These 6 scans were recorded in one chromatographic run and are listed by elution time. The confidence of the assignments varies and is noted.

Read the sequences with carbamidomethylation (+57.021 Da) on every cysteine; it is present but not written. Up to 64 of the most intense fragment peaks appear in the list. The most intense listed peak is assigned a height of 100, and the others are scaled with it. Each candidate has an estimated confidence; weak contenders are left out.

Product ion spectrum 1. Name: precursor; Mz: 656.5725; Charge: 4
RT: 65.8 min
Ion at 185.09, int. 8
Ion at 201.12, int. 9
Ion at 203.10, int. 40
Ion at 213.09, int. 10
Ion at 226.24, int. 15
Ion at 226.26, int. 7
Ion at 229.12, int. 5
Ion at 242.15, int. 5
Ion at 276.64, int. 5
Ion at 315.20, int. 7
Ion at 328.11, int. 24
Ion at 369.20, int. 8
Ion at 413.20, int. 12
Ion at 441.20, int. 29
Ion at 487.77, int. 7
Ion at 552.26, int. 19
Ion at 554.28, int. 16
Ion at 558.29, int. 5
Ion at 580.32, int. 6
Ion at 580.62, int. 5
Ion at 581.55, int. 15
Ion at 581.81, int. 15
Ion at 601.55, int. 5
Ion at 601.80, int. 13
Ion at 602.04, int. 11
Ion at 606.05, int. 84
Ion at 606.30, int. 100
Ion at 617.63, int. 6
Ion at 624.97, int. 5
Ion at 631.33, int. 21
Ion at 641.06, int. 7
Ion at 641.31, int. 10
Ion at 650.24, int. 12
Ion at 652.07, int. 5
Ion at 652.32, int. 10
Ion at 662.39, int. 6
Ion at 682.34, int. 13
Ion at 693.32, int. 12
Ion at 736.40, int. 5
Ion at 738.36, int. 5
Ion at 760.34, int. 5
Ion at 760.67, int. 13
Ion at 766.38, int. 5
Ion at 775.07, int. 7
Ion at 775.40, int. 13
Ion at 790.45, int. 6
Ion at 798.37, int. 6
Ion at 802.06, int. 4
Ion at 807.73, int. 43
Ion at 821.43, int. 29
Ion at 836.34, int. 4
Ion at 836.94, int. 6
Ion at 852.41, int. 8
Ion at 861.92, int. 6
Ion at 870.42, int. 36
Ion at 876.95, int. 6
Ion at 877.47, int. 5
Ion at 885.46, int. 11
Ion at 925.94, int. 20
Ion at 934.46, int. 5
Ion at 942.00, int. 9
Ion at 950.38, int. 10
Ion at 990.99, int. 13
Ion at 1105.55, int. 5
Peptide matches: {"TTPDDIIQPTRPQPLNSVNS[+79.9663]GHR": 0.90}
Modified residues: phosphorylation on S20
Formula: C107H176N35O40P
Mass error: +2.2 ppm
Neutral mass: 2622.261 Da
Order taken from the database: P3-I6, P9-R11, P12-L15, S17-V18, N19-S20, G21-R23
Peak identities: [(185.09, "b2-H2O"), (203.10, "b2"), (276.64, "y5-H3PO4^2"), (328.11, "internal-PDD"), (369.20, "y3"), (441.20, "internal-PDDI"), (552.26, "y5-H3PO4"), (554.28, "internal-PDDII"), (580.32, "internal-PTRPQ"), (580.62, "y15^3"), (606.05, "y21^4"), (606.30, "y21^4 13C"), (650.24, "y5"), (652.07, "prec-H2O^4"), (652.32, "prec-H2O^4 13C"), (682.34, "internal-PDDIIQ"), (693.32, "y12^2"), (738.36, "b7-H2O"), (807.73, "y21^3"), (821.43, "y15-H3PO4^2"), (836.34, "y7"), (852.41, "y8-H3PO4"), (861.92, "y15-NH3^2"), (870.42, "y15^2"), (885.46, "b16-H2O^2"), (925.94, "y16-NH3^2"), (934.46, "y16^2"), (942.00, "y17-H3PO4^2"), (950.38, "y8"), (990.99, "y17^2")]

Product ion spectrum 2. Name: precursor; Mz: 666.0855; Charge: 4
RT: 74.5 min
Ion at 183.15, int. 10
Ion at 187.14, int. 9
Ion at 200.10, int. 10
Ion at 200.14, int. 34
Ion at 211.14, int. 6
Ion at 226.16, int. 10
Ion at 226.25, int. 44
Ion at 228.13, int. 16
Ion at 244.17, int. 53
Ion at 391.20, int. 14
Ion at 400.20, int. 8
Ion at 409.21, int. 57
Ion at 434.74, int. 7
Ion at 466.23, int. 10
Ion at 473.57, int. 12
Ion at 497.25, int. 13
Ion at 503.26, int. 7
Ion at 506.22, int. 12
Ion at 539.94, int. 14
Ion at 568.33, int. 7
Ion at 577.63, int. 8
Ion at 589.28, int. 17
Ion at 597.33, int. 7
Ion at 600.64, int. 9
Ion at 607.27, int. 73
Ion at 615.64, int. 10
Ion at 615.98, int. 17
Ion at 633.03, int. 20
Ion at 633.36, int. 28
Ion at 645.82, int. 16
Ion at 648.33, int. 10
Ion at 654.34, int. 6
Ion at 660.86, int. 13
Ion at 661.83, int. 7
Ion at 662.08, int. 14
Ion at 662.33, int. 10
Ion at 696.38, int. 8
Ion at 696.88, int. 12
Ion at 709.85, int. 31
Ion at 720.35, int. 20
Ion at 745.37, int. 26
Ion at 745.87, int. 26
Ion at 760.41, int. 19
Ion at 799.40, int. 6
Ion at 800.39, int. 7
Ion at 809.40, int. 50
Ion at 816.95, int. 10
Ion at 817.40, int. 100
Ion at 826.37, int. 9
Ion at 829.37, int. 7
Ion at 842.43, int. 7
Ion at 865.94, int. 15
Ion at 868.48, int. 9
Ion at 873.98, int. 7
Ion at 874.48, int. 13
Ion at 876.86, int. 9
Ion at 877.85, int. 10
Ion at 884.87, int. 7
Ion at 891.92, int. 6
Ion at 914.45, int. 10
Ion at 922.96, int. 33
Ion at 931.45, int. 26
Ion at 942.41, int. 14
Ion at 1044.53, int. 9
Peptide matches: {"KPVHS[+79.9663]HSLPNLQAQLNPLTDSER": 0.50, "KPVHSHS[+79.9663]LPNLQAQLNPLTDSER": 0.45}
Neutral mass: 2660.313 Da
Peak identities for the leading candidate: [(183.15, "internal-LP-CO"), (200.10, "internal-QA"), (200.14, "internal-NL-CO"), (211.14, "internal-LP"), (226.16, "b2"), (228.13, "internal-NL"), (391.20, "y3"), (400.20, "y7-H2O^2"), (409.21, "y7^2"), (434.74, "b8-H3PO4^2"), (466.23, "y8^2"), (473.57, "b12^3"), (497.25, "b13^3"), (506.22, "y4"), (539.94, "b14^3"), (577.63, "b15^3"), (589.28, "b10^2"), (607.27, "y5"), (615.64, "b16^3"), (615.98, "b16^3 13C"), (645.82, "b11^2"), (660.86, "b12-H3PO4^2"), (661.83, "prec-NH3^4"), (662.08, "prec-NH3^4 13C"), (662.33, "prec-NH3^4 13C2"), (696.38, "b13-H3PO4^2"), (696.88, "b13-H3PO4^2 13C"), (709.85, "b12^2"), (720.35, "y6"), (745.37, "b13^2"), (745.87, "b13^2 13C"), (760.41, "b14-H3PO4^2"), (799.40, "y7-H2O"), (809.40, "b14^2"), (816.95, "b15-H3PO4^2"), (817.40, "y7"), (865.94, "b15^2"), (868.48, "b8-H3PO4"), (873.98, "b16-H3PO4^2"), (874.48, "b16-H3PO4^2 13C"), (914.45, "b16-NH3^2"), (922.96, "b16^2"), (931.45, "y8"), (1044.53, "y9")]

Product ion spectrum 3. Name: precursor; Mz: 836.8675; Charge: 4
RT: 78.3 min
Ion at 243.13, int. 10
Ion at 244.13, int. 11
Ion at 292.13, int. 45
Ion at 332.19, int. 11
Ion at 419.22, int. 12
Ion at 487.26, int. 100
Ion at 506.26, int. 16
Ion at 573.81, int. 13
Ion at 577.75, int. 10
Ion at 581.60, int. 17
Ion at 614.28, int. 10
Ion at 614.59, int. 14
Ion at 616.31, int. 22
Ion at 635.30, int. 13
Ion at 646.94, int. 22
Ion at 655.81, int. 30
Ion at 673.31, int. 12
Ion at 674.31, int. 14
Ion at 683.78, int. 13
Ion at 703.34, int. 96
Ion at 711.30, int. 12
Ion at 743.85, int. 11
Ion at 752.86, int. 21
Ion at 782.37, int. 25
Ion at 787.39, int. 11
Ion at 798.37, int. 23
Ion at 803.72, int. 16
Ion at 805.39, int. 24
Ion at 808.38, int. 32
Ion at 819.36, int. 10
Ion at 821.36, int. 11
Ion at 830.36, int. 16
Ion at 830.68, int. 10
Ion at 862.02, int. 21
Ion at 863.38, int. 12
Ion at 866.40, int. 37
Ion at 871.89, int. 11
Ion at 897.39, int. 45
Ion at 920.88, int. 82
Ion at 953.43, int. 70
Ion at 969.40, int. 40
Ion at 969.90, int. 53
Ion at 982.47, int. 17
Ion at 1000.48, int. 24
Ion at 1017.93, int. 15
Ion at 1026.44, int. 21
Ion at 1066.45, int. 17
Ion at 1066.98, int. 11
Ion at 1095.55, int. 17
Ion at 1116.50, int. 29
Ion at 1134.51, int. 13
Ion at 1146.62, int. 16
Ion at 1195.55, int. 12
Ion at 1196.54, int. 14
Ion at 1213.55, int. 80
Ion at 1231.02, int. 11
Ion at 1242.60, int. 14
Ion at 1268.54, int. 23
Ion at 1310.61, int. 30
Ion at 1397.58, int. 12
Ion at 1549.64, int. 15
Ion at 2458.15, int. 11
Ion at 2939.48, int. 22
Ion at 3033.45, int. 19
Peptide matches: {"YQSTYEGYGS[+79.9663]PIREEPPPPYSYSEPQSR": 0.40, "YQS[+79.9663]TYEGYGSPIREEPPPPYSYSEPQSR": 0.25, "YQST[+79.9663]YEGYGSPIREEPPPPYSYSEPQSR": 0.15, "YQSTY[+79.9663]EGYGSPIREEPPPPYSYSEPQSR": 0.05, "other": 0.15}
Neutral mass: 3343.441 Da
Peak identities for the leading candidate: [(244.13, "y4^2"), (292.13, "b2"), (487.26, "y4"), (616.31, "y5"), (655.81, "y11^2"), (703.34, "y6"), (743.85, "y13-H2O^2"), (752.86, "y13^2"), (808.38, "y14-H2O^2"), (866.40, "y7"), (871.89, "b15-H3PO4^2"), (920.88, "b15^2"), (953.43, "y8"), (969.40, "b16^2"), (969.90, "b16^2 13C"), (1017.93, "b17^2"), (1066.45, "b18^2"), (1116.50, "y9"), (1213.55, "y10"), (1231.02, "b21-H2O^2"), (1310.61, "y11")]

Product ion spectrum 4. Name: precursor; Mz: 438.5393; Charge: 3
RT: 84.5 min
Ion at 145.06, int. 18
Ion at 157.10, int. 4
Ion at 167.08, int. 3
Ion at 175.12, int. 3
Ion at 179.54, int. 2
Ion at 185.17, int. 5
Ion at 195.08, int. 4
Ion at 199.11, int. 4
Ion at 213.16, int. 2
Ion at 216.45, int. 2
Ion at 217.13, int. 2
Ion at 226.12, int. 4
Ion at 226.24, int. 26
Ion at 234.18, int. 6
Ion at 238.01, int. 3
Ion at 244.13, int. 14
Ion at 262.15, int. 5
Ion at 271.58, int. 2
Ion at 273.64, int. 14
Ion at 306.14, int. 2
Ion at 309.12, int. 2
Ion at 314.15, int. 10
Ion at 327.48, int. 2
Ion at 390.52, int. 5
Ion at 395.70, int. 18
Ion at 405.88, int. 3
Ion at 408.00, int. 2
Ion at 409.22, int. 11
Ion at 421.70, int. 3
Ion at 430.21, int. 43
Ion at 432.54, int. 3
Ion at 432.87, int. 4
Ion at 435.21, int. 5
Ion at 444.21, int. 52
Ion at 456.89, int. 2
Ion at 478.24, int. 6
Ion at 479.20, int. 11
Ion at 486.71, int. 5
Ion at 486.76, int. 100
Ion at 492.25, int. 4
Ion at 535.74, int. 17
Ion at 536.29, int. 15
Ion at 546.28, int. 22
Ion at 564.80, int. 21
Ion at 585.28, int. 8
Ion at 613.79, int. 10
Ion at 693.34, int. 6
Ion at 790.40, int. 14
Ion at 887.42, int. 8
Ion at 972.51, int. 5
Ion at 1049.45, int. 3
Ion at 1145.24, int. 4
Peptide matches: {"SGVLS[+79.9663]PFHFSR": 0.99}
Modified residues: phosphorylation on S5
Formula: C57H85N16O18P
Mass error: -0.4 ppm
Neutral mass: 1312.596 Da
Order taken from the database: none
Peak identities: [(145.06, "b2"), (157.10, "internal-GV"), (175.12, "y1"), (185.17, "internal-VL-CO"), (213.16, "internal-VL"), (226.12, "b3-H2O"), (244.13, "b3"), (262.15, "y2"), (273.64, "y4^2"), (390.52, "y9^3"), (395.70, "y6^2"), (405.88, "prec-H3PO4^3"), (409.22, "y3"), (430.21, "y7-H3PO4^2"), (432.54, "prec-H2O^3"), (432.87, "prec-NH3^3"), (479.20, "y7^2"), (486.76, "y8-H3PO4^2"), (535.74, "y8^2"), (536.29, "y9-H3PO4^2"), (546.28, "y4"), (564.80, "y10-H3PO4^2"), (585.28, "y9^2"), (613.79, "y10^2"), (693.34, "y5"), (790.40, "y6"), (972.51, "y8-H3PO4")]

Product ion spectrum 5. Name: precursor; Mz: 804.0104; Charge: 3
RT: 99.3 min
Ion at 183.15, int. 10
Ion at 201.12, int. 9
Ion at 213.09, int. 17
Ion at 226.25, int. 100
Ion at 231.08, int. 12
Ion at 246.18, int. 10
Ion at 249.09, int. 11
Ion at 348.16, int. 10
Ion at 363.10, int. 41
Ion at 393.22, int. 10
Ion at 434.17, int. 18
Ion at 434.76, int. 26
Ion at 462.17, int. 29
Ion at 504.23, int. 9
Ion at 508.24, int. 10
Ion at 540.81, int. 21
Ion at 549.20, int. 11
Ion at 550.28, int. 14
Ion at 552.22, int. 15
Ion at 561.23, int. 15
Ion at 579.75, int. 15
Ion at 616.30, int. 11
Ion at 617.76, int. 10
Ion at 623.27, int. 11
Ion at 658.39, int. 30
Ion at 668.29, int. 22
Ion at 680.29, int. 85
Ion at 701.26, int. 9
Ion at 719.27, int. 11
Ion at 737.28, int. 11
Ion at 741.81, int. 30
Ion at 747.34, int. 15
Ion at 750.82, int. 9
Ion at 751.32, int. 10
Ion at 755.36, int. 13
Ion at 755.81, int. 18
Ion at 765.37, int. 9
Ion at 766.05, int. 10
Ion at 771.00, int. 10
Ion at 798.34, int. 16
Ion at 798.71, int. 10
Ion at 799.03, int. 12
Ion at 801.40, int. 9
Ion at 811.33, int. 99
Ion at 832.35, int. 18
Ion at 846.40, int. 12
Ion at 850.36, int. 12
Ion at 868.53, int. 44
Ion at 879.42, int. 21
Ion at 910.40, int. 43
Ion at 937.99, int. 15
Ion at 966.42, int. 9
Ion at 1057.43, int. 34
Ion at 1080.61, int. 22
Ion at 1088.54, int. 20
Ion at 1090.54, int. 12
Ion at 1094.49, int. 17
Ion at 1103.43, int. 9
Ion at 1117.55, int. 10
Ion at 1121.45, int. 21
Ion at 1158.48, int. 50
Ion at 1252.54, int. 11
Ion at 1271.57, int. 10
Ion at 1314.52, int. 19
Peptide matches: {"CSDVSSTIDSSLTM[+15.9949]VMGDDM[+15.9949]VK": 0.99}
Modified residues: oxidation on M14 and oxidation on M20
Formula: C94H160N24O41S4
Mass error: +1.6 ppm
Neutral mass: 2409.009 Da
Order taken from the database: C1-D3, S6-T7, D9-S11, V21-K22
Peak identities: [(201.12, "internal-SL"), (231.08, "internal-TM[+15.9949]-H2O"), (246.18, "y2"), (249.09, "internal-TM[+15.9949]"), (348.16, "internal-TM[+15.9949]V"), (363.10, "b3"), (393.22, "y3"), (434.17, "a4"), (462.17, "b4"), (508.24, "y4"), (549.20, "b5"), (579.75, "y10^2"), (616.30, "y6-CH4SO"), (623.27, "y5"), (680.29, "y6"), (719.27, "b7-H2O"), (737.28, "b7"), (747.34, "y7-CH4SO"), (811.33, "y7"), (832.35, "b8-H2O"), (846.40, "y8-CH4SO"), (850.36, "b8"), (910.40, "y8"), (966.42, "y18-NH3^2"), (1057.43, "y9"), (1094.49, "y10-CH4SO"), (1121.45, "b11-H2O"), (1158.48, "y10"), (1252.54, "b12"), (1271.57, "y11")]

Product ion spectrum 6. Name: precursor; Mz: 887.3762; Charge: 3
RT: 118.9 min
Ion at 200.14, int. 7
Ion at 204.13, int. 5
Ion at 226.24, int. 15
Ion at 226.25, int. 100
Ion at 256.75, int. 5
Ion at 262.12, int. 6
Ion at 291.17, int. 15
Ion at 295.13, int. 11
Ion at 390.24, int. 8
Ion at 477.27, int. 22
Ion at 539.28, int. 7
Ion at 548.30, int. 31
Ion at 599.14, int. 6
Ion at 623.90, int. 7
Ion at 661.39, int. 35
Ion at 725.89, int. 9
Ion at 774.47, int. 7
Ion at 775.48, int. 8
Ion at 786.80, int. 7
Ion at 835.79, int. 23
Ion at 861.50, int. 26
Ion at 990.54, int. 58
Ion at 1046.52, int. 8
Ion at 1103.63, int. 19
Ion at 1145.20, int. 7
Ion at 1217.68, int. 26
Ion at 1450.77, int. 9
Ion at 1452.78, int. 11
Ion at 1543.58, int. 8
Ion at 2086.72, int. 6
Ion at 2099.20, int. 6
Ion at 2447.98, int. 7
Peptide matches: {"S[+79.9663]NSM[+15.9949]DGEM[+15.9949]SSASFNIESILASVSGK": 0.30, "SNS[+79.9663]M[+15.9949]DGEM[+15.9949]SSASFNIESILASVSGK": 0.20, "SNSM[+15.9949]DGEM[+15.9949]S[+79.9663]SASFNIESILASVSGK": 0.15, "SNSM[+15.9949]DGEM[+15.9949]SS[+79.9663]ASFNIESILASVSGK": 0.15, "other": 0.20}
Neutral mass: 2659.107 Da
Peak identities for the leading candidate: [(204.13, "y2"), (262.12, "internal-FN"), (291.17, "y3"), (390.24, "y4"), (477.27, "y5"), (548.30, "y6"), (661.39, "y7"), (774.47, "y8"), (861.50, "y9"), (990.54, "y10"), (1103.63, "y11"), (1217.68, "y12")]

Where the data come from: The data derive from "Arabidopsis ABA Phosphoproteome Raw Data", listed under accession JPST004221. The sample was obtained from Arabidopsis thaliana. The study tracks how the Arabidopsis phosphoproteome responds to abscisic acid over time in shoots and roots. Two-week-old wild-type Col-0 seedlings were treated with 50 µM ABA for 0, 15, 30 and 90 min, with three independent biological replicates per condition. The sample: strain: Col-0; genotype: wild type; material: shoot; treatment: abscisic acid (ABA); dose: 50 µM; time: 90 min; extract: phosphopeptide enrichment (HAMMOC). Proteins were cut into peptides with trypsin. Instrument: Q Exactive, HCD.